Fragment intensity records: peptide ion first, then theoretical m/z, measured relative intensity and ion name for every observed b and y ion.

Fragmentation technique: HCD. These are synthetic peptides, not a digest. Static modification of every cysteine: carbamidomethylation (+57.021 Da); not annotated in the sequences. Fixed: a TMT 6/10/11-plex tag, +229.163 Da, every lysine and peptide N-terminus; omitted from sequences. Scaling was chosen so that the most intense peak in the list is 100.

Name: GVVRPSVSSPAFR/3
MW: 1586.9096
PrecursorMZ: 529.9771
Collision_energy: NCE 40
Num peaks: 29
175.119 100 y1
245.642 8 y4++
287.192 13 b1
321.218 32 b4++
322.187 7 y2
369.745 3 b5++
386.260 67 b2
393.224 6 y3
413.261 7 b6++
462.795 5 b7++
474.251 9 y9++
485.328 38 b3
490.277 30 y4
506.311 13 b8++
549.827 58 b9++
577.309 18 y5
598.353 17 b10++
601.836 4 y11++
633.872 47 b11++
641.430 3 b4
651.370 3 y12++
664.341 59 y6
707.406 14 b12++
763.410 21 y7
850.442 23 y8
947.495 80 y9
1011.615 2 b8
1098.647 6 b9
1266.737 3 b11

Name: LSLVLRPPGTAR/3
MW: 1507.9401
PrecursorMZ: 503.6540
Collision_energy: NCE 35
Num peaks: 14
175.119 38 y1
299.669 33 y6++
343.254 10 b1
430.286 10 b2
456.316 81 b6++
501.278 24 y5
543.370 33 b3
581.879 10 b9++
583.854 24 y11++
598.331 100 y6
632.403 24 b10++
642.439 43 b4
667.922 29 b11++
755.523 14 b5

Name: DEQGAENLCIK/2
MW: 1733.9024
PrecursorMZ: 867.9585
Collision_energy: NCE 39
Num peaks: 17
345.197 90 b1
376.276 100 y1
474.240 67 b2
489.360 41 y2
602.298 43 b3
649.390 48 y3
659.320 44 b4
730.357 42 b5
762.474 23 y4
859.399 50 b6
876.517 20 y5
973.442 53 b7
1005.560 8 y6
1076.597 7 y7
1086.526 20 b8
1133.619 10 y8
1246.557 11 b9

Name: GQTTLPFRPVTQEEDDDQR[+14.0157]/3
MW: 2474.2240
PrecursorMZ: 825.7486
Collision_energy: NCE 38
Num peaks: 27
189.135 14 y1
287.192 5 b1
317.193 100 y2
415.250 5 b2
432.220 10 y3
516.298 5 b3
547.247 9 y4
565.830 7 b8++
617.346 15 b4
662.274 2 y5
663.890 1 b10++
730.430 22 b5
778.443 2 b12++
791.317 3 y6
842.965 5 b13++
873.408 2 y14++
907.486 4 b14++
920.359 3 y7
964.999 9 b15++
974.551 2 b7
1022.513 11 b16++
1030.998 3 y17++
1048.418 2 y8
1080.026 30 b17++
1144.056 2 b18++
1149.465 4 y9
1345.587 9 y11

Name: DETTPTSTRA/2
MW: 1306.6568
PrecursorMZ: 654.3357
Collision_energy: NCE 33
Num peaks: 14
345.197 37 b1
347.204 4 y3
434.236 4 y4
474.240 25 b2
575.287 14 b3
609.812 33 b9++
632.336 100 y6
676.335 51 b4
733.384 8 y7
834.432 14 y8
874.436 16 b6
961.468 13 b7
963.474 23 y9
1062.515 5 b8

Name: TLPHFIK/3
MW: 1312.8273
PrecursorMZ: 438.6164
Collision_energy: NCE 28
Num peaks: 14
318.718 2 y3++
331.218 6 b1
339.710 100 b4++
376.276 53 y1
387.247 2 y4++
413.245 26 b5++
435.774 5 y5++
444.302 89 b2
469.787 3 b6++
489.360 72 y2
541.355 15 b3
636.428 45 y3
678.414 11 b4
773.487 3 y4

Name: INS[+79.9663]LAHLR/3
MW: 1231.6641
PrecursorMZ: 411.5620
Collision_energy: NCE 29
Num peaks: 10
175.119 29 y1
213.135 100 y3++
248.653 39 y4++
288.203 52 y2
305.195 9 y5++
343.254 26 b1
425.262 95 y3
457.297 33 b2
496.299 94 y4
609.383 2 y5

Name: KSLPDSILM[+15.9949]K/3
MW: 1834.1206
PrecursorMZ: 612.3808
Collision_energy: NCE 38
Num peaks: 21
294.218 5 b1++
318.701 4 y3++
337.734 27 b2++
376.276 22 y1
394.276 59 b3++
442.802 2 b4++
500.316 100 b5++
523.311 10 y2
524.799 2 y7++
543.832 48 b6++
587.428 3 b1
600.374 31 b7++
636.395 9 y3
656.916 12 b8++
674.460 4 b2
787.544 6 b3
836.511 4 y5
999.624 3 b5
1048.591 3 y7
1086.656 2 b6
1199.740 1 b7

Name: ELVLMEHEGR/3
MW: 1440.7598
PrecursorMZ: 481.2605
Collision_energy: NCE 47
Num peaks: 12
175.119 21 y1
232.140 29 y2
249.625 9 y4++
359.213 91 b1
361.183 19 y3
472.297 100 b2
498.242 17 y4
571.365 55 b3
627.284 8 y5
684.449 12 b4
758.325 6 y6
871.409 2 y7

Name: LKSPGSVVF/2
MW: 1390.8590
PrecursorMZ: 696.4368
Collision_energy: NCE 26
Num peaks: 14
166.086 1 y1
265.155 4 y2
343.254 3 b1
471.313 2 b5++
514.829 20 b6++
564.363 64 b7++
605.329 3 y6
613.897 100 b8++
692.361 1 y7
700.512 4 b2
787.544 6 b3
1028.651 4 b6
1049.619 3 y8
1127.719 6 b7

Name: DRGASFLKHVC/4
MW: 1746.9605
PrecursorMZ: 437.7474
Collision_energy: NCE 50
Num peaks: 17
179.048 100 y1
251.153 12 b2++
278.117 8 y2
279.664 5 b3++
315.182 5 b4++
345.197 39 b1
358.698 34 b5++
415.176 2 y3
432.232 26 b6++
445.271 2 b8+++
488.774 9 b7++
501.298 4 b2
629.357 2 b4
667.403 1 b8++
716.389 7 b5
863.457 9 b6
976.541 8 b7

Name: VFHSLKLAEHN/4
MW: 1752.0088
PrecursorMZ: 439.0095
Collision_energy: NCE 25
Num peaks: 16
133.061 50 y1
270.120 20 y2
307.187 80 b3++
329.239 20 b1
350.703 50 b4++
390.918 40 b6+++
426.577 10 y9+++
428.613 30 b7+++
452.292 20 b8+++
470.774 50 y6++
476.307 90 b2
495.306 100 b9+++
527.316 40 y7++
540.992 30 b10+++
570.832 100 y8++
742.456 20 b9++

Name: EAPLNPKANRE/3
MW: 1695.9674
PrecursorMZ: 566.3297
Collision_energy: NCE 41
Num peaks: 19
148.060 3 y1
304.162 5 y2
359.213 48 b1
418.204 6 y3
430.250 100 b2
472.280 23 y6++
489.242 7 y4
527.303 11 b3
529.301 9 y7++
585.843 3 y8++
604.874 15 b7++
634.370 38 y9++
640.387 43 b4
669.888 36 y10++
697.414 9 b9++
754.430 30 b5
943.552 17 y6
1057.595 4 y7
1267.732 6 y9

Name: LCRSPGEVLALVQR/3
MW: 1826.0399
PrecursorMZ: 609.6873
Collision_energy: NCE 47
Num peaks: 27
175.119 100 y1
303.178 18 y2
330.197 26 b3++
343.254 40 b1
373.713 5 b4++
402.246 16 y3
450.750 7 b6++
503.285 22 b2
515.271 92 b7++
564.805 52 b8++
586.367 31 y5
621.347 39 b9++
656.866 16 b10++
659.386 2 b3
662.888 1 y12++
699.451 21 y6
713.408 1 b11++
742.904 1 y13++
746.418 1 b4
798.520 10 y7
927.562 3 y8
1029.535 11 b7
1081.636 10 y10
1128.603 6 b8
1168.668 5 y11
1241.687 3 b9
1312.724 2 b10